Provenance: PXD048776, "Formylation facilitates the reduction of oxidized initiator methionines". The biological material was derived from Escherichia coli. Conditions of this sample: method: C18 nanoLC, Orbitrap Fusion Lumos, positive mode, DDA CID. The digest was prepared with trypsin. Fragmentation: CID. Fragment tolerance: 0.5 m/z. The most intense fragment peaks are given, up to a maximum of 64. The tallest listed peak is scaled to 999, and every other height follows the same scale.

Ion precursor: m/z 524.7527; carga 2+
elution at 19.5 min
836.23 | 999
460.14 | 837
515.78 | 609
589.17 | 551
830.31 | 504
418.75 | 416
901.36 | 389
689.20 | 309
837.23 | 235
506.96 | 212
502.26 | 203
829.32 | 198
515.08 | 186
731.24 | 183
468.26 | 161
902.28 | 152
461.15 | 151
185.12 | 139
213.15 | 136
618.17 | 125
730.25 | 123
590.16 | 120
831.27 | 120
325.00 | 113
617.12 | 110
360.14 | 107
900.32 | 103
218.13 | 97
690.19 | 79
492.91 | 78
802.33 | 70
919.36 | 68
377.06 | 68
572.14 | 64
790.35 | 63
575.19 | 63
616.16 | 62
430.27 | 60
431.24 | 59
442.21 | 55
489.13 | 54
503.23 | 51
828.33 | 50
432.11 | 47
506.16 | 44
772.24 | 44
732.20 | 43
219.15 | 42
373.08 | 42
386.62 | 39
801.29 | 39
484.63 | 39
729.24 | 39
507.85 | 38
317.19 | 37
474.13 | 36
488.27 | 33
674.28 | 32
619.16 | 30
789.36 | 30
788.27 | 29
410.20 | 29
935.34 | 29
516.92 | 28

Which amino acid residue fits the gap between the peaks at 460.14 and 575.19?
The gap is 115.05, which matches aspartate (D), residue mass 115.03.

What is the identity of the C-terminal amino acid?
It is lysine (K).

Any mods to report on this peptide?
Yes, this peptide has oxidation on M3.

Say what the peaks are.
460.14 → y4
575.19 → y5 +D
689.20 → y6 +N
836.23 → y7 +M[Oxidation]
418.75 → y7++
935.34 → y8 +V
468.26 → y8++
213.15 → b2 +LV
360.14 → b3 +M[Oxidation]
474.13 → b4 +N
589.17 → b5 +D
442.21 → y4-H2O
572.14 → b5-NH3
185.12 → a2
515.78 → precursor-H2O++
461.15 → y4 isotope
590.16 → b5 isotope
690.19 → y6 isotope
837.23 → y7 isotope

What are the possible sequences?
LVM[Oxidation]NDPSEK [high, 99%]